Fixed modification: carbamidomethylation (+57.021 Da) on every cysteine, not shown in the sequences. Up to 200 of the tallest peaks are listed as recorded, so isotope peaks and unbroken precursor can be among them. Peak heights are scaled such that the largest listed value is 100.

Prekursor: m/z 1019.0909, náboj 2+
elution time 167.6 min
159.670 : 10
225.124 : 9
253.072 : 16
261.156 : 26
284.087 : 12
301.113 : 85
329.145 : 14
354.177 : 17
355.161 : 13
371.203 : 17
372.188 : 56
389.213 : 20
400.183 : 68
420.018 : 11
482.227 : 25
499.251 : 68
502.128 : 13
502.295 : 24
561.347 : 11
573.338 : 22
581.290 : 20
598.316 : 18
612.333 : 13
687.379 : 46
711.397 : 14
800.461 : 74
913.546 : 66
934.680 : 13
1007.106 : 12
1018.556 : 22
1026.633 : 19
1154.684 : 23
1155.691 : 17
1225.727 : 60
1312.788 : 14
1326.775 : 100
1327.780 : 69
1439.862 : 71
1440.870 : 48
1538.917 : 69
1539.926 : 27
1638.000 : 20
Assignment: ANDVVVLTAQILLNALQNK
Est. probability: 99%
Modified residues: none
Molecular formula: C90H157N25O28
Mass error: +2.1 ppm
Bonds covered: 15 of 18
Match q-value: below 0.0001
Source protein: RNA helicase (NEMVEDRAFT_v1g95706, A7RWA7)
Species: Nematostella vectensis
Measured neutral mass: 2036.167 Da
Fragment assignments:
y2	261.156
y3	389.213
y4	502.295
y5	573.338
y6	687.379
y7	800.461
y8	913.546
y9	1026.633
y10	1154.684
y11	1225.727
y12	1326.775
y13	1439.862
y14	1538.917
y15	1638.000
b3	301.113
b4	400.183
b5	499.251
b6	598.316
b7	711.397
y3-H2O	371.203
y3-NH3	372.188
b3-NH3	284.087
b5-NH3	482.227
b6-NH3	581.290
internal NDV	329.145
y10 iso1	1155.691
y12 iso1	1327.780
y13 iso1	1440.870
y14 iso1	1539.926

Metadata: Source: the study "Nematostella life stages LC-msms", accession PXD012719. The sample under study is from Nematostella vectensis. Enzyme used for proteolysis: trypsin. Setup: Q Exactive, HCD.